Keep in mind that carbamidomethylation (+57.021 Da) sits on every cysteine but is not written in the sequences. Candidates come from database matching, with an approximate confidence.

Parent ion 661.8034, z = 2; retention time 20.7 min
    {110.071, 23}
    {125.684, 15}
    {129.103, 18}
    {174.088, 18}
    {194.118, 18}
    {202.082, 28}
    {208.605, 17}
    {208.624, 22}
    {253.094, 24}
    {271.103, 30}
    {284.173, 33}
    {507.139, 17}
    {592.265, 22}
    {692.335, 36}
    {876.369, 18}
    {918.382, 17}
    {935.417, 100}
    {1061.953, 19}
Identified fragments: y(2) (284.17), y(6) (692.34), y(8) (935.42), b(2) (202.08), b(9) (876.37), y(1)-H2O (129.10), b(3)-H2O (271.10), a(2) (174.09), Imm-H (110.07)
Peptide call: NSSVNEGSTYHK (0.90)
Formula: C54H83N17O22
Theoretical neutral mass: 1321.5899 Da
Intensity explained: 64%
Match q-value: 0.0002
From protein: Protein phosphatase 1 regulatory subunit 12A (PPP1R12A, O14974)
Position in protein: 540-551
Residues the ladder does not order: N1-S2, S3-V4, N5-E6, G7-T9, H11-K12

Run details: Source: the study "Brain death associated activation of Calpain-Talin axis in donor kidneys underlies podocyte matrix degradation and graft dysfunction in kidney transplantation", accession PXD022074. Origin (species): Homo sapiens. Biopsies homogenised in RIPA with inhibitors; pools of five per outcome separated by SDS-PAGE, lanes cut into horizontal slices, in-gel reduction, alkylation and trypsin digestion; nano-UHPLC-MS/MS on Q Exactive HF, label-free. The sample: run type: fraction series; material: kidney cortex biopsy, pooled; fraction: gel slice 07. The protease here was trypsin. Acquisition was done on Q Exactive HF.